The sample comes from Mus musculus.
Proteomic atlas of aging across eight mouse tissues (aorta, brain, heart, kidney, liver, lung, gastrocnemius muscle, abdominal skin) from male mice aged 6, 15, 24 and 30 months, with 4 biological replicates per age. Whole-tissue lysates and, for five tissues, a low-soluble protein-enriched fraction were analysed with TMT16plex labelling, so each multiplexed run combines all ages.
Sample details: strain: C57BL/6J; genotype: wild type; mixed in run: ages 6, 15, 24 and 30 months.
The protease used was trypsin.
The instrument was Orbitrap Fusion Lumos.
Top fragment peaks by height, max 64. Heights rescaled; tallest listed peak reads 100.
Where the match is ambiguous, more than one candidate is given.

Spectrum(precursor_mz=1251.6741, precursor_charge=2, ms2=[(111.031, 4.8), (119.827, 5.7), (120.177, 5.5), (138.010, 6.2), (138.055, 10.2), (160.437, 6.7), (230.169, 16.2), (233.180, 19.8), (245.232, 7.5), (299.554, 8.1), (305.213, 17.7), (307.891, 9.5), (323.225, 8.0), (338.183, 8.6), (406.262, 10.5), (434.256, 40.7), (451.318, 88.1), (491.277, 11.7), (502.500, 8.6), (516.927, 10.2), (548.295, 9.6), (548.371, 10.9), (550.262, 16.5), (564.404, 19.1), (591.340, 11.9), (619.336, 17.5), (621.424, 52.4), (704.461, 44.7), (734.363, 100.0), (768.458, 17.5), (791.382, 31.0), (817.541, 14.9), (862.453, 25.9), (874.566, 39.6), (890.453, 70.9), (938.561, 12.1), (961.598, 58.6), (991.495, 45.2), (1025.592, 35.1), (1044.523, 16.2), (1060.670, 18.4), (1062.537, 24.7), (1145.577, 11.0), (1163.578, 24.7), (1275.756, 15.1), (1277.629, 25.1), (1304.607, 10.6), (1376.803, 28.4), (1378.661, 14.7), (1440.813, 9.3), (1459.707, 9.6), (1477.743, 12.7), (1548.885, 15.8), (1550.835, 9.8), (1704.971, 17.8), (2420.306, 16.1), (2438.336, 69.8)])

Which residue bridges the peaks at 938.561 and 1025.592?
The step is 87.031; serine (S) has residue mass 87.032 and matches it.

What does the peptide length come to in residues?
Its length is 20 residues.

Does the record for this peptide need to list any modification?
Yes, a TMTpro tag on the N-terminus, oxidation on M17 and a TMTpro tag on K20.

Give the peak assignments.
cleaved tag (305.213), a1 (406.262), b1 (434.256), y1 (451.318), b2 (491.277), b3 (548.295), y2 (564.404), a4 (591.340), b4 (619.336), y3 (621.424), y4-64 (704.461), b5 (734.363), y4 (768.458), b6 (791.382), y5-64 (817.541), a7 (862.453), y6-64 (874.566), b7 (890.453), y6 (938.561), y7-64 (961.598), b8 (991.495), y7 (1025.592), b9-18 (1044.523), y8-64 (1060.670), b9 (1062.537), b10-18 (1145.577), b10 (1163.578), y10-64 (1275.756), b11 (1277.629), y11-64 (1376.803), b12 (1378.661), y11 (1440.813), b13 (1477.743), y13-64 (1548.885), y15-64 (1704.971)

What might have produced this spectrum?
  (+304.21)-EGGADGVTATNTVSGLM(+15.99)GLK(+304.21)	99%

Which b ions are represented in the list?
b1, b2, b3, b4, b5, b6, b7, b8, b9, b10, b11, b12 and b13.

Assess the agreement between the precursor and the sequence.
The expected m/z is 1251.6719, making the error +1.8 ppm.